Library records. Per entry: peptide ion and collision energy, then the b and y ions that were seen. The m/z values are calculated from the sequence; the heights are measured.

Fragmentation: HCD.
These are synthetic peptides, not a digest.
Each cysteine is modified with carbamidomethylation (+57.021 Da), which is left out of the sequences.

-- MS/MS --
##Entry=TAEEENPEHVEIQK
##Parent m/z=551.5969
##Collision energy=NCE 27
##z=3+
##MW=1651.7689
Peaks
* [1222.61, 10] y10
* [979.52, 140] y8
* [882.47, 10] y7
* [776.37, 240] y13++
* [753.43, 60] y6
* [740.85, 999] y12++
* [676.33, 310] y11++
* [616.37, 40] y5
* [611.81, 150] y10++
* [547.29, 120] y9++
* [517.30, 40] y4
* [490.26, 200] y8++
* [431.18, 10] b4
* [388.26, 40] y3
* [377.22, 20] y6++
* [302.13, 50] b3
* [275.17, 30] y2
* [173.09, 390] b2
* [147.11, 50] y1

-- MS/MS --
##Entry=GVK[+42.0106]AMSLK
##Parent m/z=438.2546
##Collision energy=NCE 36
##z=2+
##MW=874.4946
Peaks
* [719.41, 839] y6
* [549.31, 999] y5
* [478.27, 509] y4
* [360.21, 190] y6++
* [347.23, 559] y3
* [327.20, 250] b3
* [260.20, 310] y2
* [157.10, 370] b2
* [147.11, 819] y1

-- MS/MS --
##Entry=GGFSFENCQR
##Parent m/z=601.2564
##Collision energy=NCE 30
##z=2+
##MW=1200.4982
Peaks
* [853.36, 999] y6
* [706.29, 689] y5
* [577.25, 400] y4
* [496.22, 30] b5
* [463.21, 110] y3
* [427.18, 90] y6++
* [349.15, 140] b4
* [303.18, 50] y2
* [262.12, 30] b3
* [175.12, 70] y1

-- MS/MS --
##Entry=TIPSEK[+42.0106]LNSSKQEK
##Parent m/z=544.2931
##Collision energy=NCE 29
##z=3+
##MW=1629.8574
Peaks
* [1103.61, 10] y9
* [933.50, 30] y8
* [820.42, 40] y7
* [708.87, 999] y12++
* [706.37, 30] y6
* [660.34, 150] y11++
* [619.34, 10] y5
* [616.83, 60] y10++
* [552.31, 20] y9++
* [532.31, 10] y4
* [404.21, 10] y3
* [276.16, 10] y2
* [215.14, 90] b2
* [147.11, 30] y1

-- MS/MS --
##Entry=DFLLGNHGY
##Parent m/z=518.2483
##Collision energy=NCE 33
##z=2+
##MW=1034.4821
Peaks
* [773.39, 330] y7
* [660.31, 659] y6
* [547.23, 579] y5
* [490.20, 60] y4
* [387.20, 30] y7++
* [376.19, 210] b3
* [376.16, 240] y3
* [330.66, 20] y6++
* [263.10, 999] b2
* [239.10, 20] y2
* [182.08, 50] y1

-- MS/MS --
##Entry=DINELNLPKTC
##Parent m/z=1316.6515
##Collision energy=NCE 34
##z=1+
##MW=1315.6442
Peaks
* [1138.61, 30] b10
* [845.45, 30] y7
* [812.41, 170] b7
* [732.37, 70] y6
* [699.33, 130] b6
* [618.33, 150] y5
* [585.29, 180] b5
* [505.24, 999] y4
* [472.20, 430] b4
* [408.19, 100] y3
* [343.16, 180] b3
* [280.10, 180] y2
* [229.12, 50] b2
* [179.05, 20] y1

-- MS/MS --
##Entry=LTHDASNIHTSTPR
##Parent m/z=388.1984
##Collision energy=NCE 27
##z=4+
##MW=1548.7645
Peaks
* [925.48, 20] y8
* [852.42, 20] b8
* [811.44, 30] y7
* [739.34, 200] b7
* [698.36, 260] y6
* [668.32, 20] y12++
* [625.29, 20] b6
* [599.79, 549] y11++
* [561.30, 649] y5
* [542.28, 110] y10++
* [538.26, 50] b5
* [506.76, 160] y9++
* [479.57, 999] y13+++
* [467.22, 90] b4
* [463.25, 100] y8++
* [460.25, 250] y4
* [459.22, 30] b13+++
* [445.88, 390] y12+++
* [406.22, 60] y7++
* [373.22, 60] y3
* [352.20, 40] b3
* [349.68, 260] y6++
* [330.50, 20] b9+++
* [272.17, 160] y2
* [234.12, 80] b4++
* [175.12, 60] y1

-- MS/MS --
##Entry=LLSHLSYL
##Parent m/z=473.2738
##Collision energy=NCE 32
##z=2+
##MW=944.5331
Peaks
* [832.46, 110] y7
* [814.45, 140] b7
* [719.37, 190] y6
* [651.38, 380] b6
* [632.34, 40] y5
* [564.35, 220] b5
* [451.27, 270] b4
* [382.20, 70] y3
* [360.19, 90] y6++
* [295.17, 250] y2
* [227.18, 120] b2
* [132.10, 999] y1

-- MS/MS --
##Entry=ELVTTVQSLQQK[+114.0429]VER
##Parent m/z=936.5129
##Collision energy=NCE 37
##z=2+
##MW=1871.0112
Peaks
* [1530.82, 310] y12
* [1429.78, 310] y11
* [1328.73, 450] y10
* [1229.66, 999] y9
* [1101.60, 839] y8
* [1014.57, 270] y7
* [901.48, 370] y6
* [773.43, 250] y5
* [645.37, 180] y4
* [403.23, 170] y3
* [342.20, 200] b3
* [304.16, 140] y2
* [243.13, 689] b2
* [175.12, 290] y1

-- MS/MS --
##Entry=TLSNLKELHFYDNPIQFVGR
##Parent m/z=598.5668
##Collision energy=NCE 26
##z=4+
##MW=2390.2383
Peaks
* [893.46, 20] b15++
* [836.92, 30] b14++
* [788.39, 999] b13++
* [731.37, 60] b12++
* [673.86, 20] b11++
* [606.34, 699] y5
* [525.93, 40] b13+++
* [478.28, 150] y4
* [408.74, 20] y7++
* [331.21, 30] y3
* [303.67, 20] y5++
* [232.14, 20] y2
* [215.14, 20] b2

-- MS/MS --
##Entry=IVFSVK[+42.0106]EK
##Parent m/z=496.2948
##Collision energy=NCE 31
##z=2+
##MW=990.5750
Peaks
* [878.50, 180] y7
* [779.43, 999] y6
* [632.36, 270] y5
* [546.33, 30] b5
* [545.33, 130] y4
* [447.26, 30] b4
* [446.26, 240] y3
* [390.22, 50] y6++
* [360.23, 10] b3
* [276.16, 30] y2
* [213.16, 300] b2
* [147.11, 80] y1

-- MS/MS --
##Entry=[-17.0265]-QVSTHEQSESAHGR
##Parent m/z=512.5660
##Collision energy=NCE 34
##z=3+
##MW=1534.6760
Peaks
* [1167.49, 20] b11
* [1096.45, 50] b10
* [1009.42, 80] b9
* [1000.44, 90] y9
* [880.38, 150] b8
* [871.40, 80] y8
* [793.35, 290] b7
* [743.34, 240] y7
* [665.29, 270] b6
* [663.30, 160] y12++
* [656.31, 210] y6
* [619.78, 70] y11++
* [584.25, 20] b11++
* [569.26, 290] y10++
* [548.73, 20] b10++
* [536.25, 170] b5
* [527.27, 999] y5
* [500.73, 60] y9++
* [440.69, 70] b8++
* [440.24, 410] y4
* [436.20, 30] y8++
* [399.19, 10] b4
* [397.18, 20] b7++
* [372.18, 70] y7++
* [369.20, 619] y3
* [328.66, 30] y6++
* [298.14, 70] b3
* [264.14, 290] y5++
* [232.14, 330] y2
* [220.62, 150] y4++
* [211.11, 100] b2
* [185.10, 340] y3++
* [175.12, 90] y1

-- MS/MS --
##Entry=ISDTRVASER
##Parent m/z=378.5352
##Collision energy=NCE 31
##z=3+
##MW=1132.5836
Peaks
* [561.30, 60] y5
* [510.76, 899] y9++
* [467.24, 150] y8++
* [462.23, 50] y4
* [409.73, 999] y7++
* [391.19, 20] y3
* [201.12, 20] b2
* [175.12, 120] y1

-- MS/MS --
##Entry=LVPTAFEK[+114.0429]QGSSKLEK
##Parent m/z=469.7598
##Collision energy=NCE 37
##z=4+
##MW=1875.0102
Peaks
* [1247.66, 90] y10
* [1118.62, 160] y9
* [876.48, 270] y8
* [783.91, 90] y13++
* [748.42, 999] y7
* [733.39, 170] y12++
* [697.87, 120] y11++
* [691.40, 180] y6
* [604.37, 110] y5
* [559.81, 120] y9++
* [517.33, 150] y4
* [389.24, 230] y3
* [374.71, 150] y7++
* [276.16, 260] y2
* [213.16, 529] b2
* [147.11, 370] y1